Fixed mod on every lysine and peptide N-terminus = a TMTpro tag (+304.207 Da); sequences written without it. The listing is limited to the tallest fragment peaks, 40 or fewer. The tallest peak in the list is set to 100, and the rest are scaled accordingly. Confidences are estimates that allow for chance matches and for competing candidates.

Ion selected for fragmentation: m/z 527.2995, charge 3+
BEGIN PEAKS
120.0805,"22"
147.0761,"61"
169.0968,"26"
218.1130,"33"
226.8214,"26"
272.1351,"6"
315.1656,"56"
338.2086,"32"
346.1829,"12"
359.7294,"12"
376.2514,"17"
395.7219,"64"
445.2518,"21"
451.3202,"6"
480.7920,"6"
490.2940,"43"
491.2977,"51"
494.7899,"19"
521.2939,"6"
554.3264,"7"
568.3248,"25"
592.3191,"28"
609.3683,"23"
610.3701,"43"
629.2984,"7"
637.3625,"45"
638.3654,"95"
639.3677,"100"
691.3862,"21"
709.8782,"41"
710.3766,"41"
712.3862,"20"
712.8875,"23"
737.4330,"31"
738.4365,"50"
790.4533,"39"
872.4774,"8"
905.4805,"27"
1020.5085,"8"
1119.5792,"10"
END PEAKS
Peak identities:
120.0805	imm. F
272.1351	y2-NH3
338.2086	b3(2+)
346.1829	y3
395.7219	b4(2+)
445.2518	y4
494.7899	b6(2+)
521.2939	parent-H2O(3+)
568.3248	b7(2+)
592.3191	y5
637.3625	b9-H2O(2+)
691.3862	y6
872.4774	b5-NH3
905.4805	y8
1020.5085	y9
1119.5792	y10
Peptide candidates:
- RVDDVVFVGNR - 99%
Elemental formula: C63[13C]7H115N19[15N]2O20 | Monoisotopic mass: 1578.8803 Da | Error: -2.3 ppm | Matched intensity: 29% | Backbone bonds with an ion: 8 of 10 | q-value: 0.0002 | Protein match: Uncharacterized protein (Bd1355, Q6MNA5) | Organism: Bdellovibrio bacteriovorus | Order taken from the database: G9-R11

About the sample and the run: This sample is of Bdellovibrio bacteriovorus HD100 origin. Sample conditions: strain: HD100 and K-12 MG1655; material: cell pellet; genotype: wild type; medium: Ca/HEPES buffer. The digesting enzyme was trypsin. Instrument of acquisition: Orbitrap Fusion Lumos.